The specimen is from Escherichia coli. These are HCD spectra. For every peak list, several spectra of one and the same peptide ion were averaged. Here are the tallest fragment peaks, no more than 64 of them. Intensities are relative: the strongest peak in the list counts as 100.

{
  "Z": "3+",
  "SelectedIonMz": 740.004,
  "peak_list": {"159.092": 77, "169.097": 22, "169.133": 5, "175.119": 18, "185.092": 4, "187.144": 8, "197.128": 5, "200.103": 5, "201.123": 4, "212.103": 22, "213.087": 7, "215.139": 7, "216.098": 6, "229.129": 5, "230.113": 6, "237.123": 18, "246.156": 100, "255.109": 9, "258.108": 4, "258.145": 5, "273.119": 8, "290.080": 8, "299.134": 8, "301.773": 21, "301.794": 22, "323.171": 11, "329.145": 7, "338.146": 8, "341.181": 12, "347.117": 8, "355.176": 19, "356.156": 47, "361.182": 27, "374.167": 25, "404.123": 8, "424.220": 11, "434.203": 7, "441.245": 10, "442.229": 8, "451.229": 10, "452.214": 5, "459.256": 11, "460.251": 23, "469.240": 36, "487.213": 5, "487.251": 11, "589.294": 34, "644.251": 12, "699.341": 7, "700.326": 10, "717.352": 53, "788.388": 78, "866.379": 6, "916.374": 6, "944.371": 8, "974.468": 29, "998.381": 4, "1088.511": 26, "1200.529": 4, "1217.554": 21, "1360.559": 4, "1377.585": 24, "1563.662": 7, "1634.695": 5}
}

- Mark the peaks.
  159.092  Imm-W
169.097  int PA
175.119  y1
187.144  int TL-CO
197.128  int TL-H2O
200.103  int AQ
212.103  int QT-H2O
215.139  int TL
216.098  int SQ
229.129  y2-NH3
230.113  int QT
246.156  y2
255.109  b3-H2O
258.108  int QE
273.119  b3
290.080  int C(+57.02)E
329.145  int AQE
347.117  int WC(+57.02)
355.176  int PAW
356.156  b4-H2O
361.182  y3
374.167  b4
404.123  int C(+57.02)EN
459.256  a5
460.251  y4
469.240  b5-H2O
487.251  b5
589.294  y5
644.251  int PAWC(+57.02)E
699.341  y6-H2O
700.326  y6-NH3
717.352  y6
788.388  y7
866.379  y14++
974.468  y8
1088.511  y9
1200.529  y10-NH3
1217.554  y10
1360.559  y11-NH3
1377.585  y11
1563.662  y12
1634.695  y13

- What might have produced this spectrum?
  GSQTLPAWC(+57.02)ENWAQEVDAR
Certainty: secure

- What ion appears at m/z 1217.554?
  m/z 1217.554 = y10; the last 10 residues (ENWAQEVDAR), charge 1+.

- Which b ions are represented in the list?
  b3, b4 and b5.